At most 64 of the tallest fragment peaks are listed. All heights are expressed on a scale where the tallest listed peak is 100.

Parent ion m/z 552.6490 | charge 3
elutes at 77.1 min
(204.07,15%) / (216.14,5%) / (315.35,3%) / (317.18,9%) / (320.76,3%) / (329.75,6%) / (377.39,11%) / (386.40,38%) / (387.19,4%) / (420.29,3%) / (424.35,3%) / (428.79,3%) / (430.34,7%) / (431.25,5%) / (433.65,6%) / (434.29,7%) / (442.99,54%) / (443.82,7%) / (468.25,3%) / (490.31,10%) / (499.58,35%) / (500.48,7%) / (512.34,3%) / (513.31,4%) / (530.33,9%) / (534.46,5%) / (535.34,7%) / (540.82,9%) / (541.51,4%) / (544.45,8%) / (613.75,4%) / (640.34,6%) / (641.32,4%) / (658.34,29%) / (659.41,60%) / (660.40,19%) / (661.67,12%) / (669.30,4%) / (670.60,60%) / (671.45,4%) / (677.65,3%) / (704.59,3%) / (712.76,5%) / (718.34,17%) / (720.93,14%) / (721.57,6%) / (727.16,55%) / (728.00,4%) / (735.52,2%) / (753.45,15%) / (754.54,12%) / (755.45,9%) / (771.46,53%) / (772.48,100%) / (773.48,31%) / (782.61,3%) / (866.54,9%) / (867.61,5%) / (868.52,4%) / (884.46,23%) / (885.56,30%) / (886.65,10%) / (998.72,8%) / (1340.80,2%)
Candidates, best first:
  NTSQVQILIDNLLGK 99%
Chemical formula: C72H126N20O24
Bonds covered: 12 of 14
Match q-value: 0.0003
Stretches of unproven order: N1-T2, G14-K15
Fragment annotation: y7 772.48, b12^2 670.60, y6 659.41, b13^2 727.16, b8^2 442.99, b7 or y14^2 771.46, b7^2 386.40, b9^2 499.58, y7 iso1 773.48, y8 885.56, b6 658.34, b8 884.46, y6 iso1 660.40, b13-H2O^2 or b13-NH3^2 718.34, b7-H2O 753.45, y2 204.07, y13^2 720.93, b12-H2O^2 661.67, b7-H2O^2 377.39, b9-H2O^2 490.31, y8 iso1 886.65, b8-H2O 866.54, b5 530.33, y3 317.18, y9 998.72, y5 544.45, y4 430.34, b6-H2O 640.34, b8-H2O iso1 867.61, b4 431.25, b2 216.14, b5-NH3 513.31, y12^2 677.65, b5-H2O 512.34

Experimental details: The sample is from Clostridioides difficile 050-P50-2011. Sample conditions: material: cells (cytoplasmic proteome); genotype: wild type; treatment: high iron; dose: 15 µM iron; time: exponential growth phase; medium: Clostridium difficile minimal medium (CDMM). Digested with trypsin. Instrument: LTQ Orbitrap Elite; fragmentation: CID. The fragment scans are low resolution (about ±0.5 m/z).